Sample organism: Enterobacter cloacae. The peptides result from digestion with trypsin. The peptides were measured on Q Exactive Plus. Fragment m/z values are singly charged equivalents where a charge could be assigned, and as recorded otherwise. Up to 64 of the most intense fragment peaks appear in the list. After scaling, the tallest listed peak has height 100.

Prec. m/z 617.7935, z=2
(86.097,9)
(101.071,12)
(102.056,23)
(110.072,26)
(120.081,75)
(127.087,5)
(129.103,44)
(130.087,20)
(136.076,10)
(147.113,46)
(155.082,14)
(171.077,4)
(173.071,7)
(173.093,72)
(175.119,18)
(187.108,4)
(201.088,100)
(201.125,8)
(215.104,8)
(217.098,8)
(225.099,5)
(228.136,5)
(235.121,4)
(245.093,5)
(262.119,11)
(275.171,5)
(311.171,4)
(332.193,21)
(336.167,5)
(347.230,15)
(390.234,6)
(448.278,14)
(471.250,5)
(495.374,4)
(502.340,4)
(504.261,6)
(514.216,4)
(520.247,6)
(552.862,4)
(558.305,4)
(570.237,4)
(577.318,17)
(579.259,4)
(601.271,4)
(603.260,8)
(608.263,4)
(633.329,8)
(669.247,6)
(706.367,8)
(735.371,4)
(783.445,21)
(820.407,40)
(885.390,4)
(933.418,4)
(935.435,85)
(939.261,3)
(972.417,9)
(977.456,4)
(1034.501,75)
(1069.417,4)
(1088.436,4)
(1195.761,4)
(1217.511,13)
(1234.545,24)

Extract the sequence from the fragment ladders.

The precursor ion (m/z 617.7935, charge 2+) has a neutral mass of 1233.572 Da.

y ladder, starting at 19.018 for water plus a proton, read from the C-terminus:
y1 147.113: +128.095 = K
y3 347.230: +200.117 = a gap that could be L/I + S, or T + V
y4 448.278: +101.048 = T
y5 577.318: +129.040 = E
y6 706.367: +129.049 = E
y7 820.407: +114.040 = N
y8 935.435: +115.028 = D
y9 1034.501: +99.066 = V
From the last y ion to the intact peptide (MH+): 200.08 = a gap that could be A + E

From these steps alone: (200.08 Da)VDNEET(200.117 Da)K.

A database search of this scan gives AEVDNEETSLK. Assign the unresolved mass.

AE accounts for the 200.08 gap (calc. 200.080).
SL accounts for the 200.117 gap (calc. 200.116).
Calculated mass 1233.572 Da; observed 1233.572 Da.

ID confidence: almost certain
Ion assignments:
y1 147.113
y3 347.230
y4 448.278
y5 577.318
y6 706.367
y7 820.407
y8 935.435
y9 1034.501
b2 201.088
y1-H2O 129.103
y1-NH3 130.087
a2 173.093
int VD-CO 187.108
int SL 201.125
int VD 215.104
imm. L/I 86.097
imm. E 102.056